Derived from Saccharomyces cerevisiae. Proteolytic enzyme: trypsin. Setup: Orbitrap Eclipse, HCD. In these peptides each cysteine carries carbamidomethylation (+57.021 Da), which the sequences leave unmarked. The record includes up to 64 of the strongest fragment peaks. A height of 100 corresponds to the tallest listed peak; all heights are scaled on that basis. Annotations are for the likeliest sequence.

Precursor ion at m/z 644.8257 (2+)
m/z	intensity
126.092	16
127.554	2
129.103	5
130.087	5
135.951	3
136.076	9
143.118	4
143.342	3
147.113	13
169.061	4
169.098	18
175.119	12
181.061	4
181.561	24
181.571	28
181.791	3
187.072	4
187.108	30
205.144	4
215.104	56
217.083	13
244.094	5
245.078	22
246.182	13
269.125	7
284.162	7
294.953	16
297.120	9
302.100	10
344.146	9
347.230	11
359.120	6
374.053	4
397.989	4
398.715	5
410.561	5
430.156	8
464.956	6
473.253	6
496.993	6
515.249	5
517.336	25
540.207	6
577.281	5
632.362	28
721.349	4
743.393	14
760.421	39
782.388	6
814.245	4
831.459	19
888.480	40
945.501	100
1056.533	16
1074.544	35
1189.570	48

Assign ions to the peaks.
| m/z | ion |
|---|---|
| 945.501 | y9 |
| 215.104 | b2 |
| 1189.570 | y11 |
| 888.480 | y8 |
| 760.421 | y6 |
| 1074.544 | y10 |
| 187.108 | a2 |
| 632.362 | y5 |
| 517.336 | y4 |
| 245.078 | internal DE |
| 831.459 | y7 |
| 126.092 | imm. K(ac)-17 |
| 1056.533 | y10-18 |
| 743.393 | y6-17 |
| 217.083 | internal DE-28 |
| 246.182 | y2 |
| 147.113 | y1 |
| 347.230 | y3 |
| 302.100 | internal DEG |
| 344.146 | b3 |
| 473.253 | y9(2+) |
| 359.120 | internal DEGG |
| 244.094 | internal QD |
| 130.087 | y1-17 |
| 129.103 | y1-18 |
| 515.249 | internal QDK[Acetyl]T |
| 143.118 | imm. K(ac) |
| 169.061 | internal EG-18 |
| 187.072 | internal EG |

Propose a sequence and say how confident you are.
* VDEGGAQDK[Acetyl]TVK	0.99

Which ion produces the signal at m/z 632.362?
m/z: 632.362 | Ion: y5 | Description: the last 5 residues (DKTVK), charge 1+

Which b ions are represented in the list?
b2 and b3.